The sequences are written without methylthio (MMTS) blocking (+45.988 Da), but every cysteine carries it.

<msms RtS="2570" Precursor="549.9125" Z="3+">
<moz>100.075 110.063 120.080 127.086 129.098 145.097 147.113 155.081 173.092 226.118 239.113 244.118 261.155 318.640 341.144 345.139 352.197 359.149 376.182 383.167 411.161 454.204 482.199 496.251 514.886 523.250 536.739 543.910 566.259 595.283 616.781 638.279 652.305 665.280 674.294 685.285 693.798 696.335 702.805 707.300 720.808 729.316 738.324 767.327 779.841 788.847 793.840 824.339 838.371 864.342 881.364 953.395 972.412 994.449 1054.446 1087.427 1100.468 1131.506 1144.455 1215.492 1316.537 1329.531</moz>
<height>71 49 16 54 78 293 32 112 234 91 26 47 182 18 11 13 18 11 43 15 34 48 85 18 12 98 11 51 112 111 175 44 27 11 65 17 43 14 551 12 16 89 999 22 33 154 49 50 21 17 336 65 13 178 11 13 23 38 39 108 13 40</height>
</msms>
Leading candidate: ATAGDTHLGGEDFDNK (almost certain)
Modifications: none | Elemental formula: C68H102N20O28 | Precursor mass error: -1.0 ppm | Bond coverage: 15 of 15 | Measured neutral mass: 1646.716 Da | Order not fixed by the main ion series: none
Peak assignments:
y(1) +K	147.113
y(2) +N	261.155
y(3) +D	376.182
y(4) +F	523.250
y(5) +D	638.279
y(6) +E	767.327
y(7) +G	824.339
y(8) +G	881.364
y(9) +L	994.449
y(10) +H	1131.506
y(10)++	566.259
y(11)++ +T	616.781
y(12)++ +D	674.294
y(13)++ +G	702.805
y(14)++ +A	738.324
y(15)++ +T	788.847
b(2) +AT	173.092
y(8)-NH3	864.342
y(13)-H2O++	693.798
y(14)-H2O++	729.316
y(15)-H2O++	779.841
b(2)-H2O	155.081
b(3)-H2O	226.118
b(7)-H2O++	318.640
b(14)-H2O++	685.285
a(2)	145.097
p-H2O+++	543.910
internal-TH	239.113
internal-TAGD	345.139
internal-THL	352.197
internal-GDTH	411.161
imm(F)	120.080

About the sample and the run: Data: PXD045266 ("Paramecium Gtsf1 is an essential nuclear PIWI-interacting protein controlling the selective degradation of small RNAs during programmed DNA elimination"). Source species: Paramecium triaurelia. Sample conditions: strain: 51; material: whole cells; time: about 1.5 h before onset of autogamy; extract: anti-FLAG immunoprecipitation. Digest: trypsin. Source instrument: LTQ Orbitrap Elite.